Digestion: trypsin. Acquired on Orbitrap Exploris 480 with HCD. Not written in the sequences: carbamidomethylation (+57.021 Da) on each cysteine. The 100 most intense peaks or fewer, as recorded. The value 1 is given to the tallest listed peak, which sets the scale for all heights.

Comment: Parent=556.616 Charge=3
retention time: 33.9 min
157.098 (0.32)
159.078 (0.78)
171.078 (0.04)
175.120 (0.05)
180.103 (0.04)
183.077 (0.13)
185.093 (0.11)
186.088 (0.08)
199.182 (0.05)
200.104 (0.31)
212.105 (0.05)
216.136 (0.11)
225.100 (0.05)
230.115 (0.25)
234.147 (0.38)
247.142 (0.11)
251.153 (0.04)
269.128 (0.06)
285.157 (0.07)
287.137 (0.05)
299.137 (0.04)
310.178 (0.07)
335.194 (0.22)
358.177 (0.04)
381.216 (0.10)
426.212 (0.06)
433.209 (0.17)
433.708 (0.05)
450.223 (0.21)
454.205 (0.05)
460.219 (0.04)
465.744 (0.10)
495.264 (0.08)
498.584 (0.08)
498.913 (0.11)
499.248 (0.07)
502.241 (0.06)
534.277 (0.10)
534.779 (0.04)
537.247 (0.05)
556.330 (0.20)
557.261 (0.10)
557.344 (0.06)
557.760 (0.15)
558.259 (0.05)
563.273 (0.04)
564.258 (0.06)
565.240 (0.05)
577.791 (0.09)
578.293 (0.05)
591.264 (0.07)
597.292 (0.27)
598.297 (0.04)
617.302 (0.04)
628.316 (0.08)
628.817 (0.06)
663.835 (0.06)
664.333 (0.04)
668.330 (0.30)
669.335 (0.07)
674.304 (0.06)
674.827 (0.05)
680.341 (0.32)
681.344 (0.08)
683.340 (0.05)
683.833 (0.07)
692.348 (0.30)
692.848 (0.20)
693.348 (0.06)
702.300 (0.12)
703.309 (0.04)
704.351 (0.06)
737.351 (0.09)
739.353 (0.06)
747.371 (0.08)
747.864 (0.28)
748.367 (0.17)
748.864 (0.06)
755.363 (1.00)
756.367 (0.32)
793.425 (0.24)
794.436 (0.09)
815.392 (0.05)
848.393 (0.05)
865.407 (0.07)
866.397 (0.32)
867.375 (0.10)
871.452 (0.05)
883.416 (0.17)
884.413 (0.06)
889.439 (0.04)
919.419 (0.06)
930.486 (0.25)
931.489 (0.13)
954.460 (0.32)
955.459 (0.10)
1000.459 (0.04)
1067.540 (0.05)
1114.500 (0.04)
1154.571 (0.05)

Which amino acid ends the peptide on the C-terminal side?
That is lysine (K).

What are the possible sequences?
#1 GVQGATSHHLGQNFSK [99%]

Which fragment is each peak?
- 234.147: y2
- 680.341: y6
- 157.098: b2
- 692.348: y13++
- 747.864: y14-NH3++
- 930.486: y8
- 793.425: y7
- 692.848: y13++ isotope
- 748.367: y14-NH3++ isotope
- 931.489: y8 isotope
- 216.136: y2-H2O
- 534.277: y9++
- 465.744: y8++
- 381.216: y3
- 577.791: y10++
- 628.316: y11++
- 681.344: y6 isotope
- 495.264: y4
- 747.371: y14-H2O++
- 285.157: b3
- 683.833: y13-NH3++
- 693.348: y13++ 2nd isotope
- 663.835: y12++
- 628.817: y11++ isotope
- 748.864: y14-NH3++ 2nd isotope
- 683.340: y13-H2O++
- 1154.571: y10
- 1067.540: y9
- 578.293: y10++ isotope
- 664.333: y12++ isotope
- 534.779: y9++ isotope
Probably co-isolated: SAAQSAFDTSK (2+), giving b2 159.078, b3 230.115, y3 335.194, b4 358.177, y4 450.223, y5 597.292, y6 668.330, y7 755.363, y8 883.416, y9 954.460